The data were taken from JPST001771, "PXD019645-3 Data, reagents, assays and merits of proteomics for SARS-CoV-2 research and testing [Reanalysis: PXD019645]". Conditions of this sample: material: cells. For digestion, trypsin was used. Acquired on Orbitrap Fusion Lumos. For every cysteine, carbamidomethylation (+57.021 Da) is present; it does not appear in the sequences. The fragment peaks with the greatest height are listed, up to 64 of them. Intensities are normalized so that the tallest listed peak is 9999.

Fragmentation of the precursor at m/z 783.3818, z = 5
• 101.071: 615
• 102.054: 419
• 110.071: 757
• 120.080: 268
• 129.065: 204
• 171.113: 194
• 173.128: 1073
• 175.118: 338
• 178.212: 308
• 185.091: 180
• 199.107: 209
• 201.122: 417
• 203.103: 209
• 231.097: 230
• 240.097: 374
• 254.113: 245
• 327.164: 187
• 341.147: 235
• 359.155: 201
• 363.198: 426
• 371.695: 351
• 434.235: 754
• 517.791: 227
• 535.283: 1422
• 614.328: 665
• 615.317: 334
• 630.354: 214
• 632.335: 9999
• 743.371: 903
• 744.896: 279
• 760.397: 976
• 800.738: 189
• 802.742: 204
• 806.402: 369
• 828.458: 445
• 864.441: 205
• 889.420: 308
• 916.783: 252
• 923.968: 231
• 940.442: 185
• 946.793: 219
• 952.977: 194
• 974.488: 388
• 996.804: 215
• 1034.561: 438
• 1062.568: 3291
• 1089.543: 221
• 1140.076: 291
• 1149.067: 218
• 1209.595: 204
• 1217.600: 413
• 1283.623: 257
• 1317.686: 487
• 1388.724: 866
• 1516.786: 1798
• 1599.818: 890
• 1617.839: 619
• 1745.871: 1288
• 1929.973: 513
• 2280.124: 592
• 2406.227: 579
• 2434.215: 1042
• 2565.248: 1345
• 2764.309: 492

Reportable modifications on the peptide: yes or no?
The answer is yes: oxidation on M24.

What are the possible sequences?
TVATTRPTPHPTGAQTQTTFTTHM(+15.99)PSASTEQPTATSR, 98%

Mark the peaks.
101.071 -> imm. Q, 102.054 -> imm. E, 110.071 -> imm. H, 120.080 -> imm. F, 129.065 -> internal GA, 171.113 -> internal VA, 173.128 -> a2, 175.118 -> y1, 185.091 -> internal PS, 199.107 -> internal PT, 201.122 -> b2, 203.103 -> internal TT, 231.097 -> internal TE, 327.164 -> internal QPT, 341.147 -> internal TEQ-H2O, 359.155 -> internal TEQ, 363.198 -> y3, 371.695 -> y7-H2O²⁺, 434.235 -> y4, 535.283 -> y5, 614.328 -> y6-H2O, 615.317 -> y6-NH3, 630.354 -> b6, 632.335 -> y6, 743.371 -> y7-NH3, 760.397 -> y7, 828.458 -> b8, 864.441 -> b17-H2O²⁺, 889.420 -> y8, 923.968 -> b18²⁺, 974.488 -> b19²⁺, 996.804 -> y28³⁺, 1062.568 -> b10, 1089.543 -> b21-H2O²⁺, 1140.076 -> b22-H2O²⁺, 1149.067 -> b22²⁺, 1217.600 -> b23²⁺, 1317.686 -> b13, 1388.724 -> b14, 1516.786 -> b15, 1599.818 -> b16-H2O, 1617.839 -> b16, 1745.871 -> b17, 1929.973 -> b19-H2O, 2280.124 -> b22-NH3, 2434.215 -> b23

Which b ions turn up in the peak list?
b2, b6, b8, b10, b13, b14, b15, b16, b17, b18, b19, b22 and b23.